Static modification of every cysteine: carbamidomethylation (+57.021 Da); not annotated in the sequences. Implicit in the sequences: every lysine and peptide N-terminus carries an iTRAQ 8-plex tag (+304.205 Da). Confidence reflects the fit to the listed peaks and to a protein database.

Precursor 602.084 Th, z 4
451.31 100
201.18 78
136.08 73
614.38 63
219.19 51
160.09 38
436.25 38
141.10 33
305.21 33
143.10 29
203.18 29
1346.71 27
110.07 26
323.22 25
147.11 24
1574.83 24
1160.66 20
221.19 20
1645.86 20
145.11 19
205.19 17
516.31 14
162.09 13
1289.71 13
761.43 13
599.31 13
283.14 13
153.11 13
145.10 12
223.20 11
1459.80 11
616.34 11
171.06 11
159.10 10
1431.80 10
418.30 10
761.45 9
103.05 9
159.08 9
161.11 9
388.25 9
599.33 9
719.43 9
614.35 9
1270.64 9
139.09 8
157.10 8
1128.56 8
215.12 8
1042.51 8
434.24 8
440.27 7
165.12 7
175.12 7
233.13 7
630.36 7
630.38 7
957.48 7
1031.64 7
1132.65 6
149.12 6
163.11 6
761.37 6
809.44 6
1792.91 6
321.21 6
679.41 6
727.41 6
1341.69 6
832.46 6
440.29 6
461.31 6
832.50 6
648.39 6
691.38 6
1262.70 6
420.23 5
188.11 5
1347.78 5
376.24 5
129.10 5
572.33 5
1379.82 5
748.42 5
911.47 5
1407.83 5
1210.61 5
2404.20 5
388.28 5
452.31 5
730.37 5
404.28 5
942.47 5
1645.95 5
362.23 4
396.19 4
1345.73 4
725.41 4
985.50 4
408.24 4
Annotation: {"136.08": "imm. Y", "305.21": "tag ion", "408.24": "y(4)-NH3++", "436.25": "b(1)+", "451.31": "y(1)+", "516.31": "b(3)++", "572.33": "b(4)-NH3++", "599.33": "b(2)+", "614.35": "y(8)-H2O++", "614.38": "y(2)+", "725.41": "int(YKE)", "748.42": "int(KEEG)", "761.45": "y(3)+", "832.50": "y(4)+", "1160.66": "b(4)+", "1289.71": "b(5)+", "1346.71": "b(6)+", "1431.80": "a(7)+", "1459.80": "b(7)+"}
ID: MYKEEGLNAFYK (near certain)
PTMs: only the fixed ones; Formula: C90[13C]21H173N24[15N]3O29S; Intensity explained: 33%; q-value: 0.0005; Source protein: Solute carrier family 25 member 3 (Slc25a3, Q8VEM8); Protein's organism: Mus musculus; Neutral mass: 2404.307 Da

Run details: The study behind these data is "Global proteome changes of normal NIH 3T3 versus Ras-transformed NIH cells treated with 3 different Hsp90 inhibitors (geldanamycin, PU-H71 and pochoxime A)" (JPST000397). The sample comes from Mus musculus. An isogenic pair of normal and Ras-transformed NIH-3T3 mouse fibroblasts was used to test how three chemically different Hsp90 inhibitors (geldanamycin, PU-H71, pochoxime A) change the proteome, and whether transformed cells are more sensitive. Cells were treated at IC25 doses or with DMSO for 24 h, and the eight conditions were multiplexed with iTRAQ 8-plex in three biological experiments, each fractionated before LC-MS/MS. The sample: material: cultured fibroblast cells; time: 24 h treatment; medium: DMEM with 10% fetal bovine serum; mixed in run: normal NIH-3T3 and Ras-transformed NIH-3T3 cells treated with vehicle (DMSO), geldanamycin, PU-H71 or pochoxime A. Digested with trypsin. The instrument used was TripleTOF 5600.